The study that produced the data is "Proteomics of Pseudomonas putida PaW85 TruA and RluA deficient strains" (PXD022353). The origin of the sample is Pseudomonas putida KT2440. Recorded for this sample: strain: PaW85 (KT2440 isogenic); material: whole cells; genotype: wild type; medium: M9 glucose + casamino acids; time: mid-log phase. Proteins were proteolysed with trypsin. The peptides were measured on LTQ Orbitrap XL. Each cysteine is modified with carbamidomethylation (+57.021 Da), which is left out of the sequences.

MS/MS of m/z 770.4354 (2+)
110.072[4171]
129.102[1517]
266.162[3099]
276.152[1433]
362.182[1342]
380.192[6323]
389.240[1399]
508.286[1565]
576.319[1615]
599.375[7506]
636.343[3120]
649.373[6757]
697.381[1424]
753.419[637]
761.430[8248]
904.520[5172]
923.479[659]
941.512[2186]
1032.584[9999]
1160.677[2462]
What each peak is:
H immonium: 110.072
y1-H2O+: 129.102
int HK: 266.162
y2+: 276.152
b3-H2O+: 362.182
b3+: 380.192
y3+: 389.240
b4+: 508.286
b11++: 576.319
y5+: 599.375
b6+: 636.343
y12++: 649.373
b13++: 697.381
precursor-H2O++: 761.430
y8+: 904.520
b9-H2O+: 923.479
y10+: 1032.584
y11+: 1160.677
Peptide candidates: {"ELHKGAPHAPLIEK": "about even, 50%", "ELHKGAPHAPLLEK": "about even, 50%"}